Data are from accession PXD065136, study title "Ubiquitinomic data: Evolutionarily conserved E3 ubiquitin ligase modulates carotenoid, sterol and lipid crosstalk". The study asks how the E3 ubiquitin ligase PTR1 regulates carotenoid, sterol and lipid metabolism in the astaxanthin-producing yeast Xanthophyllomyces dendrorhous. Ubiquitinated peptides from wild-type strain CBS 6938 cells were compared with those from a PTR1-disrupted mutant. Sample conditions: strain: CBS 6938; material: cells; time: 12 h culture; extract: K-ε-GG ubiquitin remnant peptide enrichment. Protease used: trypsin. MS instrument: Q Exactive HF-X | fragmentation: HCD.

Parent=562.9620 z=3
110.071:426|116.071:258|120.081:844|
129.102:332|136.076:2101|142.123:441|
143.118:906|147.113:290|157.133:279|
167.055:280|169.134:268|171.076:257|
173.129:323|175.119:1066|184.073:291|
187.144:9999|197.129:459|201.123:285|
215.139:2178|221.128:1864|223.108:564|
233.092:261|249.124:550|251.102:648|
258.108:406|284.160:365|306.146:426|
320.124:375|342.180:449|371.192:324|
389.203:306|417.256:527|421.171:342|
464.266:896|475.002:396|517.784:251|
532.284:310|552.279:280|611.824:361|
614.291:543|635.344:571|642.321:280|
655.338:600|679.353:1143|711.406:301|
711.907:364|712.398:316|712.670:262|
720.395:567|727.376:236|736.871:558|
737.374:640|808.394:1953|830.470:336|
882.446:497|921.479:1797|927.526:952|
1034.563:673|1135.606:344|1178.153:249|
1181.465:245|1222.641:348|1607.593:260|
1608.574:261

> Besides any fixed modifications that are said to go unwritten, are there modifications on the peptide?
No modification to report.

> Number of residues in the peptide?
Length: 14 residues.

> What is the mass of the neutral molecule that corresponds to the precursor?
Multiplying (m/z − 1.00728) by 3 gives a neutral mass of 1685.864 Da.

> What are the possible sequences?
TIYSSTLIEFDNKR
Confidence: 99%

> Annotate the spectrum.
y1 175.119
y3 417.256
y4 532.284
y5 679.353
y6 808.394
y7 921.479
y8 1034.563
y8^2 517.784
y9 1135.606
y10 1222.641
y10^2 611.824
y11^2 655.338
y12^2 736.871
b2 215.139
b2-H2O 197.129
a2 187.144
internal-YS-CO 223.108
internal-YS-H2O 233.092
internal-YS 251.102
internal-SSTL 389.203
imm. F 120.081
imm. Y 136.076
y12^2 isotope 737.374